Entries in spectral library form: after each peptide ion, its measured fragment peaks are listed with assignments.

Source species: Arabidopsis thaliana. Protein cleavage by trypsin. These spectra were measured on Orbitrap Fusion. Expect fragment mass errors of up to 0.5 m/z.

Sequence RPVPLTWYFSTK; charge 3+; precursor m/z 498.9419
130.16	159	y1-17
136.01	175	Y immonium
159.07	492	W immonium
175.05	110	?
225.35	117	?
248.14	254	y2
254.09	120	b2
260.05	120	?
288.15	166	?
291.11	149	?
305.24	110	?
311.12	110	?
322.22	107	?
325.37	109	?
332.85	145	b6^2
335.20	497	y3
353.24	999	b3
354.18	313	b3 M+1
407.51	111	?
481.35	205	?
482.27	600	y4
483.17	169	y4 M+1
518.22	113	?
535.40	489	a5
536.30	130	?
563.39	596	b5
564.44	262	b5 M+1
619.53	131	?
620.32	171	?
636.51	125	?
645.33	699	y5
646.29	360	y5 M+1
647.25	161	?
664.56	352	b6
822.48	142	?
831.45	304	y6
832.43	152	y6 M+1
850.48	131	b7
932.43	173	y7
933.45	126	y7 M+1
Confidence in the match: near certain, 99%

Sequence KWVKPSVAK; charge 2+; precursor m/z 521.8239
129.05	701	y1-18
130.18	119	?
147.14	173	y1
158.96	168	W immonium
218.23	201	y2
258.10	110	?
270.19	132	?
284.15	85	?
298.12	293	b2-17
315.28	99	b2
355.23	137	?
371.42	65	?
385.98	74	?
390.83	66	?
412.29	73	?
414.18	164	b3
434.79	73	?
440.27	95	?
449.51	65	?
457.98	273	y8^2
483.33	243	y5-18
501.32	999	y5
502.23	201	y5 M+1
504.43	70	?
513.19	302	precursor-18^2
513.88	152	?
542.42	88	b4
611.41	96	y6-18 or a5
629.39	477	y6
630.40	115	y6 M+1
697.56	73	?
710.39	89	y7-18
728.45	863	y7
729.44	433	y7 M+1
768.58	90	?
825.51	142	b7
896.67	171	?
897.62	128	?
914.52	870	y8
915.53	421	y8 M+1
Confidence in the match: near certain, 99%

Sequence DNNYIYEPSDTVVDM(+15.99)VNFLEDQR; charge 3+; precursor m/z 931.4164
230.00	518	b2
303.09	747	y2
344.13	569	b3
383.20	375	?
401.16	422	?
479.11	335	?
500.17	367	?
507.15	865	b4
547.22	683	y4
660.39	500	y5
714.40	408	?
779.73	343	?
794.78	812	?
807.45	763	y6
894.37	379	?
895.34	416	?
914.44	380	?
921.56	999	y7
922.48	608	y7 M+1
923.63	387	?
924.85	361	?
940.97	395	y16^2
972.49	496	?
1009.13	431	?
1017.45	372	?
1019.58	340	?
1020.60	565	y8
1027.75	410	?
1064.85	427	?
1067.50	400	?
1166.46	375	?
1167.58	351	?
1218.57	749	?
1237.54	504	?
1282.45	679	y10 or y21^2
1283.52	621	?
1317.76	415	?
1336.68	686	?
1381.68	458	y11
1382.75	372	y11 M+1
Confidence in the match: near certain, 99%